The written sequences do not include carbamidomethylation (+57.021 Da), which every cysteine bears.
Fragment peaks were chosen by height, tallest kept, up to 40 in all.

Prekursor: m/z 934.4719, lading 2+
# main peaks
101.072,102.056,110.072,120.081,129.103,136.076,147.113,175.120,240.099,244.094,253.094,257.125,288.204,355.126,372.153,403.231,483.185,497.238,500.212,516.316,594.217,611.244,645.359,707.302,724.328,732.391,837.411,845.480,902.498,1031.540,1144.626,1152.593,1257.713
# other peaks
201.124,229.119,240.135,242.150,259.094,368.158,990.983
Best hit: (-17.03)-QDQQQLLEGISELDIR
Est. probability: 0.98
Modifications: cyclisation to pyroglutamate on the N-terminus | Molecular formula: C79H130N22O30 | Error: -1.6 ppm | Backbone bonds with an ion: 13 of 15 | Protein's organism: Homo sapiens | Neutral mass: 1866.929 Da | Order taken from the database: Q1-Q3
Ions assigned:
m/z 101.072: Imm-Q
m/z 102.056: Imm-E
m/z 175.120: y1
m/z 201.124: int IS
m/z 229.119: int LD
m/z 242.150: int QL
m/z 244.094: int DQ
m/z 257.125: int QQ
m/z 288.204: y2
m/z 355.126: b3
m/z 372.153: int DQQ
m/z 403.231: y3
m/z 483.185: b4
m/z 500.212: int DQQQ
m/z 516.316: y4
m/z 594.217: b5-NH3
m/z 611.244: b5
m/z 645.359: y5
m/z 707.302: b6-NH3
m/z 724.328: b6
m/z 732.391: y6
m/z 837.411: b7
m/z 845.480: y7
m/z 902.498: y8
m/z 1031.540: y9
m/z 1144.626: y10
m/z 1257.713: y11

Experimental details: Material from Homo sapiens was analysed. Conditions of this sample: material: bladder tissue; method: LC-MS/MS, Q Exactive HF. The peptides result from digestion with trypsin. The data were collected using HCD fragmentation.